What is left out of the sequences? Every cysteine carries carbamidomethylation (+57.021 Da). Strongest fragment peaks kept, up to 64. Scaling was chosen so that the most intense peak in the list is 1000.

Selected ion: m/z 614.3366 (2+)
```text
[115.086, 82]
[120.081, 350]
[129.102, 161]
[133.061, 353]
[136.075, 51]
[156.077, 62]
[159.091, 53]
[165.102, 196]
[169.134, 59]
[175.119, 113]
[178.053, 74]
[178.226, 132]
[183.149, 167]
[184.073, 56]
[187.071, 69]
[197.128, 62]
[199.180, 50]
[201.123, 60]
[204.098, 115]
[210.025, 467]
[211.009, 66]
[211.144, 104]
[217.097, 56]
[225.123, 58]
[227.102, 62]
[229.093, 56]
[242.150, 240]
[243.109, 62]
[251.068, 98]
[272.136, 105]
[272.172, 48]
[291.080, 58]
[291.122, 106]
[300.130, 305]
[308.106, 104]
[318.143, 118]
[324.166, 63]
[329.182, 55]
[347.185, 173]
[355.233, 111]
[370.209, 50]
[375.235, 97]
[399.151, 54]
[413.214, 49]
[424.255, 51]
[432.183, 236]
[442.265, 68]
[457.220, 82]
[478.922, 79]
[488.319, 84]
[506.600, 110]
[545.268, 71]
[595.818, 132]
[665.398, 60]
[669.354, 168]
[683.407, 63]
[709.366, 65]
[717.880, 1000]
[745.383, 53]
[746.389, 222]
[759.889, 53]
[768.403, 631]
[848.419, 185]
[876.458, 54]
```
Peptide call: LQLQSLLGGGGAN
Confidence in the match: almost certain
Next best: none found
PTMs: none
Chemical formula: C52H90N16O18
Theoretical neutral mass: 1226.6619 Da
Share of listed intensity explained: 23%
Bond coverage: 8 of 12
Termini: one end was not made by the enzyme
Fragment matches: y1 at 133.061, y2-17 at 187.071, y2 at 204.098, b2-17 at 225.123, b2 at 242.150, y3-18 at 243.109, y4-18 at 300.130, y4 at 318.143, b3 at 355.233, y6 at 432.183, y7 at 545.268, b6-18 at 665.398, b6 at 683.407, y9 at 745.383

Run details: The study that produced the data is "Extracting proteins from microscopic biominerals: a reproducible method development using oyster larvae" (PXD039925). The origin of the sample is Magallana hongkongensis. Experimental condition: material: larval shell; time: larva. Protease for the digest: trypsin. How were the spectra acquired? On Orbitrap Fusion Lumos, using HCD.